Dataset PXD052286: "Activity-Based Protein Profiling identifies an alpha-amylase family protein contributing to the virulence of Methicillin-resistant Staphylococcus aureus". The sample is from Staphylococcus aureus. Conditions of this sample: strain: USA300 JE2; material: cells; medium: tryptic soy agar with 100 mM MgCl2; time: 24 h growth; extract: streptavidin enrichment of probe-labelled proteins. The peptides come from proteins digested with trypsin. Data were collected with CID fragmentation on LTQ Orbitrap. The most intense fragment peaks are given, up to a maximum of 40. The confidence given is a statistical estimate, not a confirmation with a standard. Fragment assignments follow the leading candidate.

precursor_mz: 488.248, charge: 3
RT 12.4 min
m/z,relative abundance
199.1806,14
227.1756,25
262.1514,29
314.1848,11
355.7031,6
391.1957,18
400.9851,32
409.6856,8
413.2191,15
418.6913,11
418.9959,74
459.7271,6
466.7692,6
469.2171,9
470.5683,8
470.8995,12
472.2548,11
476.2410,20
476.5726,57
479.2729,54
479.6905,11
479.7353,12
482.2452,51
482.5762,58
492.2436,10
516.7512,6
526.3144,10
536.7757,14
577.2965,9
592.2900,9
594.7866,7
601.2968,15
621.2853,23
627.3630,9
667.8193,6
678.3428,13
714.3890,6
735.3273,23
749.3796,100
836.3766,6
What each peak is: [(262.1514, "y2 +SR"), (391.1957, "y3 +E"), (492.2436, "y4 +T"), (621.2853, "y5 +E"), (735.3273, "y6 +N"), (836.3766, "y7 +T"), (418.6913, "y7^2+"), (469.2171, "y8^2+ +T"), (667.8193, "y11^2+ +FHL"), (526.3144, "b4"), (627.3630, "b5 +T"), (314.1848, "b5^2+"), (536.7757, "b9^2+"), (601.2968, "b10^2+ +E"), (409.6856, "y7-H2O^2+"), (516.7512, "y9-H2O^2+"), (355.7031, "b6-H2O^2+"), (413.2191, "b7-NH3^2+"), (592.2900, "b10-H2O^2+"), (482.2452, "p-H2O^3+"), (482.5762, "p-NH3^3+")]
ID: KFHLTTNETESR, 99%
PTMs: none
Explained intensity: 42%
Bond coverage: 8 of 11
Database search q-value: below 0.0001
Observed mass: 1461.722 Da